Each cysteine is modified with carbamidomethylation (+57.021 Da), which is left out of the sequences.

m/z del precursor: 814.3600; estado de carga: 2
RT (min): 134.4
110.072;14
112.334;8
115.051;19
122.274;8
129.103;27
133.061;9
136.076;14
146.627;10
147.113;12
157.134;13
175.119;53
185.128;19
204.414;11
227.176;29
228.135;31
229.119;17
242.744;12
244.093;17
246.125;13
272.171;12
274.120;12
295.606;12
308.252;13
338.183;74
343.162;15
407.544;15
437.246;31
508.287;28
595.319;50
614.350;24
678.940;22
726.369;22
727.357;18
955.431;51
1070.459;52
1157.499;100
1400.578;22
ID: [Carbamyl]-ALDQSDNDMSAVYR
ID confidence: 99%
Modified residues: carbamylation on the N-terminus
Molecular formula: C65H102N20O27S
Monoisotopic mass: 1626.6944 Da
Intensity explained: 65%
Protein match: Cytokine-like nuclear factor N-PAC (GLYR1, Q49A26)
Neutral mass: 1626.705 Da
Peaks accounted for: b1 (115.051), immonium Y (136.076), y1 (175.119), b2 (228.135), int(LD) (229.119), int(DQ) (244.093), y2 (338.183), b3 (343.162), y3 (437.246), y4 (508.287), y5 (595.319), y6 (726.369), y8 (955.431), y9 (1070.459), y10 (1157.499), y12 (1400.578)

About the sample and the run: The material is from Homo sapiens. Sample conditions: strain: HEK293T; material: cells; method: Q Exactive, data-dependent MS/MS. Digestion: trypsin. The method of fragmentation was HCD.